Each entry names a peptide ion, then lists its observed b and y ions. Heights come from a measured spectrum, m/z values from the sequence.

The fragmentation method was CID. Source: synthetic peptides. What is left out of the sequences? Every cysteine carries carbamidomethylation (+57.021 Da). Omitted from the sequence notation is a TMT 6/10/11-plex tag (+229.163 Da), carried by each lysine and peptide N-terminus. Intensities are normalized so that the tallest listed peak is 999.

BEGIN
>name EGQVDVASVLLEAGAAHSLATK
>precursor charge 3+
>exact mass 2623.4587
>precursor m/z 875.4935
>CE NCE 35
mass 331.226 | h 20 | label y4 2+
mass 359.213 | h 40 | label b1
mass 374.742 | h 10 | label y5 2+
mass 376.276 | h 200 | label y1
mass 416.234 | h 20 | label b2
mass 443.271 | h 170 | label y6 2+
mass 477.323 | h 250 | label y2
mass 478.790 | h 80 | label y7 2+
mass 514.309 | h 40 | label y8 2+
mass 542.819 | h 80 | label y9 2+
mass 544.293 | h 110 | label b3
mass 548.361 | h 999 | label y3
mass 578.338 | h 110 | label y10 2+
mass 643.361 | h 160 | label b4
mass 661.445 | h 340 | label y4
mass 699.401 | h 90 | label y12 2+
mass 748.477 | h 739 | label y5
mass 755.943 | h 70 | label y13 2+
mass 758.388 | h 360 | label b5
mass 805.477 | h 50 | label y14 2+
mass 848.993 | h 130 | label y15 2+
mass 857.457 | h 300 | label b6
mass 884.512 | h 20 | label y16 2+
mass 885.536 | h 430 | label y6
mass 928.494 | h 160 | label b7
mass 934.046 | h 160 | label y17 2+
mass 939.002 | h 240 | label b17 2+
mass 956.573 | h 270 | label y7
mass 982.518 | h 390 | label b18 2+
mass 991.560 | h 40 | label y18 2+
mass 1015.526 | h 100 | label b8
mass 1027.610 | h 120 | label y8
mass 1039.060 | h 180 | label b19 2+
mass 1041.094 | h 70 | label y19 2+
mass 1074.578 | h 280 | label b20 2+
mass 1084.631 | h 310 | label y9
mass 1105.123 | h 30 | label y20 2+
mass 1114.594 | h 250 | label b9
mass 1125.102 | h 70 | label b21 2+
mass 1133.634 | h 90 | label y21 2+
mass 1155.668 | h 180 | label y10
mass 1227.678 | h 150 | label b10
mass 1284.711 | h 100 | label y11
mass 1340.762 | h 70 | label b11
mass 1397.795 | h 50 | label y12
mass 1469.805 | h 110 | label b12
mass 1510.879 | h 40 | label y13
mass 1540.842 | h 40 | label b13
mass 1597.864 | h 30 | label b14
mass 1668.901 | h 70 | label b15
mass 1739.938 | h 130 | label b16
END

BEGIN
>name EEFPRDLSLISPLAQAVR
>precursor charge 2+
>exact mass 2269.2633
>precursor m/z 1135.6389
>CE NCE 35
mass 359.213 | h 61 | label b1
mass 473.283 | h 61 | label y4
mass 488.255 | h 151 | label b2
mass 635.324 | h 151 | label b3
mass 658.856 | h 30 | label b9 2+
mass 754.457 | h 151 | label y7
mass 758.914 | h 61 | label b11 2+
mass 769.954 | h 61 | label y14 2+
mass 807.440 | h 61 | label b12 2+
mass 818.481 | h 212 | label y15 2+
mass 841.489 | h 151 | label y8
mass 863.982 | h 151 | label b13 2+
mass 888.478 | h 151 | label b5
mass 892.015 | h 999 | label y16 2+
mass 899.501 | h 151 | label b14 2+
mass 954.573 | h 212 | label y9
mass 956.536 | h 696 | label y17 2+
mass 963.530 | h 333 | label b15 2+
mass 999.049 | h 363 | label b16 2+
mass 1003.505 | h 666 | label b6
mass 1048.583 | h 424 | label b17 2+
mass 1067.657 | h 151 | label y10
mass 1116.589 | h 182 | label b7
mass 1154.689 | h 121 | label y11
mass 1203.621 | h 61 | label b8
mass 1267.773 | h 818 | label y12
mass 1316.705 | h 61 | label b9
mass 1382.800 | h 272 | label y13
mass 1429.789 | h 151 | label b10
mass 1516.821 | h 61 | label b11
mass 1635.954 | h 61 | label y15
mass 1783.022 | h 61 | label y16
mass 1797.995 | h 61 | label b14
mass 1926.053 | h 61 | label b15
mass 1997.090 | h 30 | label b16
END

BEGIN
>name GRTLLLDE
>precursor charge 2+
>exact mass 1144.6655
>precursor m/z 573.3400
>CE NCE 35
mass 263.087 | h 20 | label y2
mass 329.216 | h 20 | label b4 2+
mass 385.758 | h 50 | label b5 2+
mass 442.300 | h 80 | label b6 2+
mass 443.293 | h 40 | label b2
mass 499.813 | h 999 | label b7 2+
mass 770.509 | h 20 | label b5
mass 883.593 | h 20 | label b6
END

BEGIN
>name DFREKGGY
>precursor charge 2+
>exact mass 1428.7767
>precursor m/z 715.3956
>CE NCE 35
mass 296.124 | h 20 | label y3
mass 345.197 | h 40 | label b1
mass 543.301 | h 999 | label y7 2+
mass 567.837 | h 30 | label b5 2+
mass 596.348 | h 20 | label b6 2+
mass 624.859 | h 90 | label b7 2+
mass 648.367 | h 10 | label b3
mass 653.382 | h 30 | label y4
mass 777.409 | h 10 | label b4
mass 782.425 | h 20 | label y5
mass 1085.594 | h 40 | label y7
mass 1134.667 | h 30 | label b5
END

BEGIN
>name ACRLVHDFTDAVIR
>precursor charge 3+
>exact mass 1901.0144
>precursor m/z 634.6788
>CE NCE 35
mass 288.203 | h 20 | label y2
mass 301.207 | h 30 | label b1
mass 309.173 | h 40 | label b3 2+
mass 365.715 | h 10 | label b4 2+
mass 387.271 | h 10 | label y3
mass 415.249 | h 30 | label b5 2+
mass 458.309 | h 450 | label y4
mass 461.238 | h 40 | label b2
mass 483.779 | h 90 | label b6 2+
mass 537.272 | h 100 | label y9 2+
mass 541.292 | h 549 | label b7 2+
mass 573.336 | h 40 | label y5
mass 586.807 | h 20 | label y10 2+
mass 614.827 | h 150 | label b8 2+
mass 617.339 | h 60 | label b3
mass 643.349 | h 10 | label y11 2+
mass 665.350 | h 30 | label b9 2+
mass 674.383 | h 70 | label y6
mass 722.864 | h 999 | label b10 2+
mass 730.423 | h 10 | label b4
mass 758.382 | h 390 | label b11 2+
mass 801.414 | h 50 | label y13 2+
mass 807.917 | h 370 | label b12 2+
mass 821.452 | h 380 | label y7
mass 829.492 | h 50 | label b5
mass 864.459 | h 150 | label b13 2+
mass 936.479 | h 120 | label y8
mass 1073.537 | h 40 | label y9
mass 1172.606 | h 20 | label y10
END

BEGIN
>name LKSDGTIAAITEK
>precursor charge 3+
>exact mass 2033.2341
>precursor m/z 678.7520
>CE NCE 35
mass 343.254 | h 10 | label b1
mass 350.760 | h 10 | label b2 2+
mass 376.276 | h 200 | label y1
mass 394.276 | h 20 | label b3 2+
mass 451.789 | h 659 | label b4 2+
mass 480.300 | h 40 | label b5 2+
mass 487.808 | h 30 | label y7 2+
mass 505.318 | h 240 | label y2
mass 530.824 | h 300 | label b6 2+
mass 587.366 | h 390 | label b7 2+
mass 606.366 | h 699 | label y3
mass 622.884 | h 679 | label b8 2+
mass 658.403 | h 999 | label b9 2+
mass 714.945 | h 629 | label b10 2+
mass 719.450 | h 340 | label y4
mass 765.469 | h 140 | label b11 2+
mass 790.487 | h 270 | label y5
mass 829.990 | h 140 | label b12 2+
mass 861.524 | h 250 | label y6
mass 974.608 | h 40 | label y7
mass 1060.640 | h 20 | label b6
mass 1132.677 | h 170 | label y9
mass 1173.724 | h 10 | label b7
mass 1244.761 | h 10 | label b8
mass 1315.799 | h 20 | label b9
END

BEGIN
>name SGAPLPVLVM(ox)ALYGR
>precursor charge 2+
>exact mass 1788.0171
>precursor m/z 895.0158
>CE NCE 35
mass 317.202 | h 244 | label b1
mass 374.224 | h 308 | label b2
mass 395.204 | h 42 | label y3
mass 445.261 | h 999 | label b3
mass 508.288 | h 42 | label y4
mass 542.314 | h 138 | label b4
mass 567.821 | h 21 | label y10 2+
mass 579.325 | h 96 | label y5
mass 655.398 | h 765 | label b5
mass 672.889 | h 21 | label y12 2+
mass 708.408 | h 32 | label y13 2+
mass 726.360 | h 64 | label y6
mass 736.918 | h 21 | label y14 2+
mass 752.450 | h 42 | label b6
mass 825.429 | h 53 | label y7
mass 851.519 | h 425 | label b7
mass 938.513 | h 85 | label y8
mass 964.603 | h 213 | label b8
mass 1037.581 | h 32 | label y9
mass 1063.671 | h 213 | label b9
mass 1134.634 | h 383 | label y10
mass 1210.707 | h 32 | label b10
mass 1247.718 | h 32 | label y11
mass 1281.744 | h 659 | label b11
mass 1344.771 | h 595 | label y12
mass 1394.828 | h 53 | label b12
mass 1415.808 | h 32 | label y13
mass 1472.829 | h 64 | label y14
mass 1614.913 | h 42 | label b14
END

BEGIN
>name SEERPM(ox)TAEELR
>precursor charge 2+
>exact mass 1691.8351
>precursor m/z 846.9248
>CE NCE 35
mass 288.203 | h 571 | label y2
mass 417.246 | h 143 | label y3
mass 446.245 | h 143 | label b2
mass 559.785 | h 143 | label y9 2+
mass 575.287 | h 285 | label b3
mass 624.306 | h 428 | label y10 2+
mass 731.389 | h 285 | label b4
mass 759.869 | h 143 | label b11 2+
mass 828.441 | h 999 | label b5
mass 1118.562 | h 143 | label y9
mass 1405.647 | h 428 | label b10
END

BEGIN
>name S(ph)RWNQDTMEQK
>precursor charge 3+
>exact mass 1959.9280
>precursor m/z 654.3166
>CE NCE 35
mass 188.642 | h 10 | label y1 2+
mass 317.192 | h 30 | label y3 2+
mass 370.178 | h 70 | label b3 2+
mass 376.276 | h 380 | label y1
mass 382.712 | h 20 | label y4 2+
mass 397.169 | h 120 | label b1
mass 427.200 | h 70 | label b4 2+
mass 490.750 | h 20 | label y6 2+
mass 491.229 | h 160 | label b5 2+
mass 504.334 | h 440 | label y2
mass 548.742 | h 819 | label b6 2+
mass 553.270 | h 70 | label b2
mass 554.779 | h 230 | label y7 2+
mass 599.266 | h 260 | label b7 2+
mass 633.377 | h 999 | label y3
mass 664.786 | h 30 | label b8 2+
mass 704.840 | h 130 | label y9 2+
mass 729.308 | h 290 | label b9 2+
mass 739.349 | h 50 | label b3
mass 764.417 | h 420 | label y4
mass 782.891 | h 559 | label y10 2+
mass 793.337 | h 220 | label b10 2+
mass 853.392 | h 679 | label b4
mass 865.465 | h 639 | label y5
mass 980.492 | h 50 | label y6
mass 981.451 | h 70 | label b5
mass 1108.551 | h 30 | label y7
mass 1222.594 | h 10 | label y8
END

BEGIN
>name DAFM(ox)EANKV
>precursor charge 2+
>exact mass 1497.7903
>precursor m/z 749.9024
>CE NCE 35
mass 345.197 | h 187 | label b1
mass 416.234 | h 125 | label b2
mass 475.344 | h 62 | label y2
mass 563.303 | h 187 | label b3
mass 577.807 | h 62 | label y8 2+
mass 589.387 | h 187 | label y3
mass 660.424 | h 375 | label y4
mass 691.363 | h 999 | label b8 2+
mass 710.338 | h 187 | label b4
mass 789.467 | h 125 | label y5
mass 839.381 | h 125 | label b5
mass 910.418 | h 62 | label b6
mass 936.502 | h 62 | label y6
mass 1083.571 | h 62 | label y7
mass 1154.608 | h 187 | label y8
END

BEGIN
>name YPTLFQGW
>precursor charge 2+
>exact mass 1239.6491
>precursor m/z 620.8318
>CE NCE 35
mass 205.097 | h 241 | label y1
mass 262.119 | h 448 | label y2
mass 390.177 | h 344 | label y3
mass 393.234 | h 379 | label b1
mass 490.286 | h 431 | label b2
mass 537.246 | h 310 | label y4
mass 591.334 | h 207 | label b3
mass 650.330 | h 103 | label y5
mass 704.418 | h 517 | label b4
mass 751.377 | h 17 | label y6
mass 848.430 | h 207 | label y7
mass 851.486 | h 637 | label b5
mass 979.545 | h 999 | label b6
mass 1036.567 | h 500 | label b7
END

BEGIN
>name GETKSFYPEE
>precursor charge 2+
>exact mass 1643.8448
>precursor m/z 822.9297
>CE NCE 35
mass 374.156 | h 110 | label y3
mass 416.234 | h 50 | label b2
mass 481.290 | h 50 | label b5 2+
mass 517.282 | h 20 | label b3
mass 537.219 | h 40 | label y4
mass 554.824 | h 260 | label b6 2+
mass 615.316 | h 10 | label y8 2+
mass 636.355 | h 999 | label b7 2+
mass 679.838 | h 10 | label y9 2+
mass 684.882 | h 50 | label b8 2+
mass 749.403 | h 460 | label b9 2+
mass 771.320 | h 130 | label y6
mass 874.540 | h 20 | label b4
mass 961.572 | h 30 | label b5
mass 1108.640 | h 80 | label b6
mass 1128.578 | h 10 | label y7
mass 1229.625 | h 40 | label y8
mass 1271.704 | h 240 | label b7
END

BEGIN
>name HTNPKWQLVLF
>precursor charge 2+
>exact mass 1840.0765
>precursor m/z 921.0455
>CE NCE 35
mass 367.229 | h 30 | label b1
mass 468.277 | h 20 | label b2
mass 518.819 | h 50 | label b5 2+
mass 582.320 | h 80 | label b3
mass 611.858 | h 60 | label b6 2+
mass 619.381 | h 70 | label y5
mass 675.888 | h 500 | label b7 2+
mass 687.411 | h 20 | label y9 2+
mass 732.430 | h 799 | label b8 2+
mass 737.935 | h 10 | label y10 2+
mass 781.964 | h 889 | label b9 2+
mass 805.461 | h 40 | label y6
mass 838.506 | h 999 | label b10 2+
mass 1036.630 | h 40 | label b5
mass 1162.719 | h 10 | label y7
mass 1222.710 | h 20 | label b6
mass 1259.771 | h 100 | label y8
mass 1350.768 | h 10 | label b7
mass 1373.814 | h 40 | label y9
mass 1474.862 | h 40 | label y10
END